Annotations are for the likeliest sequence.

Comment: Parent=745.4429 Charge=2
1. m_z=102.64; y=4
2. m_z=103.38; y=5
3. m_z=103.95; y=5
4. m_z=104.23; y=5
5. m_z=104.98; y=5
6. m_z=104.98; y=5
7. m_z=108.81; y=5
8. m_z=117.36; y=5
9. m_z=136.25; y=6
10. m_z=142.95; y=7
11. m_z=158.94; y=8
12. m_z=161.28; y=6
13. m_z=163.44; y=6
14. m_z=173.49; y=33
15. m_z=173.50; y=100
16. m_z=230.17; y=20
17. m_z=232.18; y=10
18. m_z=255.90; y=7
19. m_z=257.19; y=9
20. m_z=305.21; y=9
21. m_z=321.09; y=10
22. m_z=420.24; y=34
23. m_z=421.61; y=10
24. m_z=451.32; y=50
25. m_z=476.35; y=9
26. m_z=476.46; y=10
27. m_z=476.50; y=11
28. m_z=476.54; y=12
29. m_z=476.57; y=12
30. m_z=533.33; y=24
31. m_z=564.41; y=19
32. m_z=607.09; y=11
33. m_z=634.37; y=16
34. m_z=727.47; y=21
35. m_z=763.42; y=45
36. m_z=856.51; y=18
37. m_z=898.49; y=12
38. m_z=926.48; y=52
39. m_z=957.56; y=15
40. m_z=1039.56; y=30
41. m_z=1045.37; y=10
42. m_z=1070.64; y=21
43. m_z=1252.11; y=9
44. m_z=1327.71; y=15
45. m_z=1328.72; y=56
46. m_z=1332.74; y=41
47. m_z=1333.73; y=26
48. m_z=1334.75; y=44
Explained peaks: 451.32 -> y1; 564.41 -> y2; 727.47 -> y3; 856.51 -> y4; 957.56 -> y5; 1070.64 -> y6; 420.24 -> b1; 533.33 -> b2; 634.37 -> b3; 763.42 -> b4; 926.48 -> b5; 1039.56 -> b6; 898.49 -> a5; 305.21 -> tag ion
Proposed peptides: {"(+304.21)-DLTEYLK(+304.21)": "99%"}
Chemical formula: C56[13C]14H114N10[15N]4O20; Calculated mass: 1488.8685 Da; Bond coverage: 6 of 6; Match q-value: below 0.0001; Measured neutral mass: 1488.871 Da

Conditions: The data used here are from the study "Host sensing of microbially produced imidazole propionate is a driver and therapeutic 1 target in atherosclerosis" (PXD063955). The biological source of the sample is Mus musculus. The enzyme used for digestion was trypsin. Acquisition details: instrument Orbitrap Fusion, fragmentation HCD.